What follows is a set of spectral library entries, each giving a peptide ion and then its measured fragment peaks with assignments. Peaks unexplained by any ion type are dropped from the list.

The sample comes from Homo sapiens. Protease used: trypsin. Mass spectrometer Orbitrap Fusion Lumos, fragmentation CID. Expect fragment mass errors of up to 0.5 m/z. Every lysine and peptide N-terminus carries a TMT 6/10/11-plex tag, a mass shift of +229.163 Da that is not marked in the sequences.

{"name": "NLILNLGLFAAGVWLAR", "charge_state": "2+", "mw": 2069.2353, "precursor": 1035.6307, "msms": {"344.23": [36, "b1"], "429.29": [24, "a2"], "457.34": [60, "b2"], "458.31": [22, "b2 isotope"], "542.35": [12, "a3"], "545.30": [12, "y4"], "570.47": [89, "b3"], "571.46": [34, "b3 isotope"], "683.53": [66, "b4"], "701.48": [19, "y6"], "772.51": [31, "y7"], "773.48": [19, "y7 isotope"], "797.49": [65, "b5"], "798.50": [40, "b5 isotope"], "843.55": [31, "y8"], "844.48": [22, "y8 isotope"], "882.61": [10, "a6"], "910.57": [72, "b6"], "911.56": [48, "b6 isotope"], "967.64": [37, "b7"], "968.64": [27, "b7 isotope"], "990.61": [36, "y9"], "1027.58": [95, "prec-NH3++"], "1080.76": [36, "b8"], "1103.68": [18, "y10"], "1160.71": [100, "y11"], "1227.85": [13, "b9"], "1273.78": [35, "y12"], "1298.79": [27, "b10"], "1299.84": [26, "b10 isotope"], "1369.90": [18, "b11"], "1387.87": [57, "y13"], "1500.91": [66, "y14"], "1614.11": [21, "y15"]}}
Reliability: confident